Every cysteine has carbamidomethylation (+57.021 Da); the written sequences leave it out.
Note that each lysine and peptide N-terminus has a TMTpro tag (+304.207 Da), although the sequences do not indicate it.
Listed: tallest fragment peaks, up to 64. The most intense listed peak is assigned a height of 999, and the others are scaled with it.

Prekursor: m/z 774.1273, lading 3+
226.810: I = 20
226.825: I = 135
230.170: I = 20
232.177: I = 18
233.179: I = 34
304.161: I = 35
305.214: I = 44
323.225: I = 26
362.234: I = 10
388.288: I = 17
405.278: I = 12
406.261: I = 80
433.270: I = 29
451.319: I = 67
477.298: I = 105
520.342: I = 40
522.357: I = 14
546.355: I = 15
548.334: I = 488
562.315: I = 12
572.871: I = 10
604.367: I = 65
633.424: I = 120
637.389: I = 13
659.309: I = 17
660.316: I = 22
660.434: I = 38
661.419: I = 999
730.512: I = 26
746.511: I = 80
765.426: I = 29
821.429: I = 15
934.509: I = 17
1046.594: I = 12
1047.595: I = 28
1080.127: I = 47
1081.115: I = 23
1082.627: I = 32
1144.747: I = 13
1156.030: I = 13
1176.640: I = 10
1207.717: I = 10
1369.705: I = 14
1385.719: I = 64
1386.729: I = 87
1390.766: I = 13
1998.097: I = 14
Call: QEASTLIENFKK [0.90]
Modifications: only the fixed ones | Monoisotopic mass: 2319.3620 Da | Bond coverage: 7 of 11 | Protein's organism: Bdellovibrio bacteriovorus | Measured neutral mass: 2319.360 Da
Fragment annotation: [(305.214, "intact tag"), (405.278, "a1"), (433.270, "b1"), (451.319, "y1"), (562.315, "b2"), (572.871, "y4(2+)"), (637.389, "y5(2+)"), (821.429, "b5"), (934.509, "b6"), (1047.595, "b7"), (1176.640, "b8")]

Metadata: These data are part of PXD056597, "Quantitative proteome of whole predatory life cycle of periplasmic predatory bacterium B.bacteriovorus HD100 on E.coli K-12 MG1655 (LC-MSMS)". The sample was taken from Bdellovibrio bacteriovorus HD100. Experimental condition: strain: HD100 and K-12 MG1655; material: cell pellet; genotype: wild type; medium: Ca/HEPES buffer. Proteins were cut into peptides with trypsin. MS used: Orbitrap Fusion Lumos.